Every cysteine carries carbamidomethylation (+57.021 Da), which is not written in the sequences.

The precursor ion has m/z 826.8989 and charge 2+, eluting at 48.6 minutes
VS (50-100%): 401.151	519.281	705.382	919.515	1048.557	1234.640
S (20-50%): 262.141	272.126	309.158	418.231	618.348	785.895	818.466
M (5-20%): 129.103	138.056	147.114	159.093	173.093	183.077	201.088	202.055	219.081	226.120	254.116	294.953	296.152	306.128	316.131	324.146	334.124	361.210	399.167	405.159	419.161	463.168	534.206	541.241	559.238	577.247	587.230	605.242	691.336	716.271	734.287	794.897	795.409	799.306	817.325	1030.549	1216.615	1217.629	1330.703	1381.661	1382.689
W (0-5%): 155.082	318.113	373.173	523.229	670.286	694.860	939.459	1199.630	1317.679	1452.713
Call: EAAM[Oxidation]WETLSVTGVDK
Assignment confidence: 0.99
Elemental formula: C71H113N17O26S
Monoisotopic mass: 1651.7763 Da
Mass error: +4.2 ppm
Share of listed intensity explained: 80%
Bonds covered: 13 of 14
Protein match: Dynein axonemal assembly factor 4 (DNAAF4, Q8WXU2)
Neutral mass: 1651.783 Da
Order not shown by the fragments: E1-A2
Peaks accounted for: y11 = 1234.640; y9 = 919.515; y10 = 1048.557; y7 = 705.382; b4-H2O = 401.151; y5 = 519.281; y2 = 262.141; y8 = 818.466; b3 = 272.126; y4 = 418.231; y6 = 618.348; b4 = 419.161; int(AM[Oxidation]) = 219.081; prec-CH4SO++ = 794.897; y10-H2O = 1030.549; b2 = 201.088; int(M[Oxidation]W) = 334.124; b5-H2O = 587.230; b3-H2O = 254.116; b6-H2O = 716.271; y1 = 147.114; b5 = 605.242; a5 = 577.247; int(M[Oxidation]WE) = 463.168; a2 = 173.093; int(WE) = 316.131; int(M[Oxidation]W-CO) = 306.128; int(AM[Oxidation]W) = 405.159; b6 = 734.287; int(AM[Oxidation]WE) = 534.206; b7-H2O = 817.325; imm. W = 159.093; b5-CH4SO = 541.241; y12++ = 691.336; y1-H2O = 129.103; b2-H2O = 183.077; y3 = 361.210; int(TGVD) = 373.173; b6-CH4SO = 670.286; y13 = 1452.713; y12-CH4SO = 1317.679

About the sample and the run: Source species: Homo sapiens. Proteins were cut into peptides with trypsin. Method used for fragmentation: HCD.